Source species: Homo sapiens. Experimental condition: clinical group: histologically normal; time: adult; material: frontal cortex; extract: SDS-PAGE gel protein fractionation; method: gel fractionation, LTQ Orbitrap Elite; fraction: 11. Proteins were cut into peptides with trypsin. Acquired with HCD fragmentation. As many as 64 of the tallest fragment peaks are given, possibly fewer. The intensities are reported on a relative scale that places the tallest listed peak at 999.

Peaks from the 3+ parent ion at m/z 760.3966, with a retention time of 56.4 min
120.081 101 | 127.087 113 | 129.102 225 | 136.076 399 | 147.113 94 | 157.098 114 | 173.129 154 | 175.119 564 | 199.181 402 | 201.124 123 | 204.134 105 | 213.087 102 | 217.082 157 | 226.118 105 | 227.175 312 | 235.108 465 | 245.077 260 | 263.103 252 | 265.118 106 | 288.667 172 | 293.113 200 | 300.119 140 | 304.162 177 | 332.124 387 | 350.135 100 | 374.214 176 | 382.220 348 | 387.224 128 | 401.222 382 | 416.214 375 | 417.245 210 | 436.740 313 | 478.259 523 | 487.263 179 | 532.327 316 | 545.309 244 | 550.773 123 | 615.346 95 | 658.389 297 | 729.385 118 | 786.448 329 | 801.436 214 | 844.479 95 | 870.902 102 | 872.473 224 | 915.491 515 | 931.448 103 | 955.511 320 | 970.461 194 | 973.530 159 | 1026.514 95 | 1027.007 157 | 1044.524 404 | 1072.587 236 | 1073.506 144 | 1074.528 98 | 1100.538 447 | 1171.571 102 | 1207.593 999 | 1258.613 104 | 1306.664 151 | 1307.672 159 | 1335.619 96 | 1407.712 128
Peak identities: y1 +R (175.119), y2 +E (304.162), y3 +L (417.245), y4 +Q (545.309), y5 +L (658.389), y6 +Q (786.448), y7 +E (915.491), y8 +E (1044.524), y9 +Y (1207.593), y10 +V (1306.664), y11 +T (1407.712), b3 +PGA (226.118), b4 +R (382.220), b6²⁺ +PP (288.667), b8 +PQ (801.436), b8²⁺ (401.222), b9 +A (872.473), b9²⁺ (436.740), b10 +T (973.530), b10²⁺ (487.263), b11 +V (1072.587), y8-H2O (1026.514), b10-H2O (955.511), b10-H2O²⁺ (478.259), a2 (127.087), a9 (844.479), TV-CO internal (173.129), TV internal (201.124), YE-CO internal (265.118), YE internal (293.113), Y immonium (136.076), y10 M+1 (1307.672)
ID: PGARPPPQATVYEEQLQLER, probability 99%
Monoisotopic mass: 2278.1706 Da
Error: -1.2 ppm
Cleavages seen: 15 of 19
Protein: Ankyrin repeat domain-containing protein 13D (ANKRD13D, Q6ZTN6)
Precursor neutral mass: 2278.168 Da
Order not fixed by the main ion series: P1-A3, P7-Q8